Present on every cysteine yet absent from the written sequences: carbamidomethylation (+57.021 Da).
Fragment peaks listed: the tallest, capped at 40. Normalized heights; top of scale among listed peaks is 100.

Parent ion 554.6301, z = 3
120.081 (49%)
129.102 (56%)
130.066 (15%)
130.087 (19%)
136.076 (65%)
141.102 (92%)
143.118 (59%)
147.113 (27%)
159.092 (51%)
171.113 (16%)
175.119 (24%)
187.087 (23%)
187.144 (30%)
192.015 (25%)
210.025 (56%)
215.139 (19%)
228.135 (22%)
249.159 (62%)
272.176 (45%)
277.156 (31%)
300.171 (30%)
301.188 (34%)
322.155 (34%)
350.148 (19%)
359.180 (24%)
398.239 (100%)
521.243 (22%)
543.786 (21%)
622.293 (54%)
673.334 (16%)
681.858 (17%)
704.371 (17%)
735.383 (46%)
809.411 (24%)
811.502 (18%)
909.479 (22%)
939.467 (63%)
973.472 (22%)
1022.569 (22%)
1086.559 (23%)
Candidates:
#1 IWYLLDGKM[+15.9949]QPPGK: 99%
Modifications: oxidation on M9 | Error: +2.3 ppm | Explained intensity: 40% | Bonds covered: 7 of 13 | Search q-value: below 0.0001 | From protein: Large ribosomal subunit protein uL13m (MRPL13, Q9BYD1) | Position in protein: 17-30
What each peak is: 129.10 [y1-H2O+]; 130.09 [y1-NH3+]; 136.08 [imm(Y)]; 147.11 [y1+]; 159.09 [imm(W)]; 272.18 [a2+]; 300.17 [b2+]; 301.19 [y3+]; 398.24 [y4+]; 543.79 [y10++]; 673.33 [y6+]; 681.86 [y12++]; 909.48 [y9-CH4SO+]; 973.47 [y9+]; 1022.57 [y10-CH4SO+]; 1086.56 [y10+]

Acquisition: The sample comes from Homo sapiens. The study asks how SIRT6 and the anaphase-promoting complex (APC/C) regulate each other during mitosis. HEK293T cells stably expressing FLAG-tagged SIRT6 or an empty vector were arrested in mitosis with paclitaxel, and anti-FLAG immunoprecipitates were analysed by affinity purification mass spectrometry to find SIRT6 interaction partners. The sample: strain: HEK293T; material: cells; treatment: paclitaxel (mitotic arrest); time: mitosis; medium: DMEM with 10% fetal bovine serum; extract: anti-FLAG immunoprecipitation, in-gel digest. Protease: trypsin. Tandem mass spectra were obtained on Q Exactive HF by means of HCD fragmentation.